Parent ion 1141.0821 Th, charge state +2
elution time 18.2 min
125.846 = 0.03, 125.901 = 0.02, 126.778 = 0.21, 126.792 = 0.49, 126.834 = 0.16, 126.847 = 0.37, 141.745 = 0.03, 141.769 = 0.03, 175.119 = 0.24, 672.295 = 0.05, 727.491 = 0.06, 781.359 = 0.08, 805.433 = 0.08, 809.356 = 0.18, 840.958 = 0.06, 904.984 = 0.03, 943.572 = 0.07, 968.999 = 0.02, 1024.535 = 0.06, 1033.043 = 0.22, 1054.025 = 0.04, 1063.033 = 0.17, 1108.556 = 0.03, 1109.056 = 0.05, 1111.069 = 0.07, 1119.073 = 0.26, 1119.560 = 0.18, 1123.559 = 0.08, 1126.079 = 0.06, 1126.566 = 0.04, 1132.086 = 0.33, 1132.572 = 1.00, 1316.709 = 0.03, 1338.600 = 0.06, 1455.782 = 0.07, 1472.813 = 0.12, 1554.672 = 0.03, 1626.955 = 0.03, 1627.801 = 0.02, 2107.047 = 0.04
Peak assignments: 175.119 y1, 672.295 b6, 727.491 y6, 781.359 a7, 805.433 y14^2+, 809.356 b7, 840.958 y15^2+, 904.984 y16^2+, 943.572 y8, 968.999 y17^2+, 1024.535 y18-NH3^2+, 1033.043 y18^2+, 1054.025 b19^2+, 1132.086 prec-H2O^2+, 1132.572 prec-NH3^2+, 1338.600 b12, 1455.782 y13-NH3, 1472.813 y13, 1554.672 b14, 2107.047 b19
Ranking:
1. SEQQQAHPTTTESELIAVRR	high, 90%
Mods: none; Formula: C94H157N31O35; Calculated mass: 2280.1458 Da; Mass error: +1.7 ppm; Intensity explained: 54%; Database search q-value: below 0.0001; Source protein: Lysine--tRNA ligase (lysS, B2UQ97); Residues: 2-21; Protein's organism: Akkermansia muciniphila; Precursor neutral mass: 2280.150 Da; Stretches of unproven order: S1-E2, P8-E12, S13-E14, L15-R19

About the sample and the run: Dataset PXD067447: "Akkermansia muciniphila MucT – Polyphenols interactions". Species of origin: Akkermansia muciniphila ATCC BAA-835. Conditions of this sample: strain: MucT (ATCC BAA-835); material: cells; medium: basal medium; treatment: vehicle control; time: 12 h. Digestion was done with trypsin. The measurements used Orbitrap Exploris 480 as the mass spectrometer and HCD for fragmentation.